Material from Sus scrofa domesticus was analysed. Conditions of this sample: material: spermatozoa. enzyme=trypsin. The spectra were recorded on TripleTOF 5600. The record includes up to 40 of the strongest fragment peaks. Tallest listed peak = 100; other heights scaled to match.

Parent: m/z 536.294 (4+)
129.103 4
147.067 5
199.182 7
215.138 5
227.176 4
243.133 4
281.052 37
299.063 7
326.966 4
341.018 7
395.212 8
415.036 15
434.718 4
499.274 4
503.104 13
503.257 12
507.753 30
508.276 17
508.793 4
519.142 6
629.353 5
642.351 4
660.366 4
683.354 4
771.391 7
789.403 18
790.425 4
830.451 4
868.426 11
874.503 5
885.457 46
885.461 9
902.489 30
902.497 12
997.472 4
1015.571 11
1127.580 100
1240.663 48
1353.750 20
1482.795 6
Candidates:
- KKNTSTELIIEPERPSSGR	0.90
Mods: none
Formula: C90H156N28O32
Theoretical neutral mass: 2141.1440 Da
Share of listed intensity explained: 71%
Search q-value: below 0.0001
Order not fixed by the main ion series: N3-T6, P12-R14, P15-R19
Labelled peaks: 129.10 (b2++) | 199.18 (int. LI-CO) | 215.14 (int. EL-CO) | 227.18 (int. LI) | 243.13 (int. EL) | 395.21 (b7++) | 434.72 (y8-NH3++) | 503.26 (y5) | 507.75 (y9++) | 629.35 (b11++) | 642.35 (b6-H2O) | 660.37 (b6) | 771.39 (b7-H2O) | 789.40 (b7) | 868.43 (y8-NH3) | 874.50 (a8) | 885.46 (y8) | 885.46 (b8-NH3) | 902.50 (b8) | 997.47 (y9-NH3) | 1015.57 (b9) | 1127.58 (y10) | 1240.66 (y11) | 1353.75 (y12) | 1482.80 (y13)